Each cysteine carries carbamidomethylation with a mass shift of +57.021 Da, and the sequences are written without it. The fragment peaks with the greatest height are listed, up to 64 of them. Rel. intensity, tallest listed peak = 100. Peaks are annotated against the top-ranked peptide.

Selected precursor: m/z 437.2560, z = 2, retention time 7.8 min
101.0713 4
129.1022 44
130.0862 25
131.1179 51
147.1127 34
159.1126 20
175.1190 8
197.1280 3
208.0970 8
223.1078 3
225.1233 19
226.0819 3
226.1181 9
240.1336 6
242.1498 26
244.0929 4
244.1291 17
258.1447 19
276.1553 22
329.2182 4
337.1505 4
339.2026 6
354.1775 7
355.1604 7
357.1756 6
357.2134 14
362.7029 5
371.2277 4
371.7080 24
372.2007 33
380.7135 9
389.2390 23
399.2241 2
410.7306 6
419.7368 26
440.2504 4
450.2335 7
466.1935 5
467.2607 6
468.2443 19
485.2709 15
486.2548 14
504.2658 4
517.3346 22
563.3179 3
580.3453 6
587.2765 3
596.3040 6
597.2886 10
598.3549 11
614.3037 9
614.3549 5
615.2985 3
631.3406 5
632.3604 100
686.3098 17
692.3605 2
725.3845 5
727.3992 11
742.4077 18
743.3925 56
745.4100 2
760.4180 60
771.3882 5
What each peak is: {"147.11": "y1 +K", "276.16": "y2 +E", "389.24": "y3 +I", "517.33": "y4 +K", "632.36": "y5 +D", "760.42": "y6 +Q", "380.71": "y6++", "242.15": "b2 +LQ", "357.18": "b3 +D", "485.27": "b4 +K", "598.35": "b5 +I", "727.40": "b6 +E", "129.10": "y1-H2O", "130.09": "y1-NH3", "258.14": "y2-H2O", "371.23": "y3-H2O", "614.35": "y5-H2O", "742.41": "y6-H2O", "743.39": "y6-NH3", "371.71": "y6-H2O++", "372.20": "y6-NH3++", "225.12": "b2-NH3", "467.26": "b4-H2O", "468.24": "b4-NH3", "580.35": "b5-H2O", "244.09": "int. QD", "244.13": "int. DK", "357.21": "int. DKI", "486.25": "int. DKIE", "101.07": "immonium Q"}
Proposed peptide: LQDKIEK
Probability correct: 0.95
Calculated monoisotopic mass: 872.4967 Da | Mass error: +0.8 ppm | Share of listed intensity explained: 71% | Backbone bonds with an ion: 6 of 6 | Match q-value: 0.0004

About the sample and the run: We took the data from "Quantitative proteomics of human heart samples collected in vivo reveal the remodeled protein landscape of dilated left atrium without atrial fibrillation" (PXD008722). Sample organism: Homo sapiens. The sample: material: right atrium biopsy; clinical group: mitral valve regurgitation; fraction: 10. Enzymatic digestion was performed using trypsin. MS/MS on Q Exactive, fragmentation by HCD.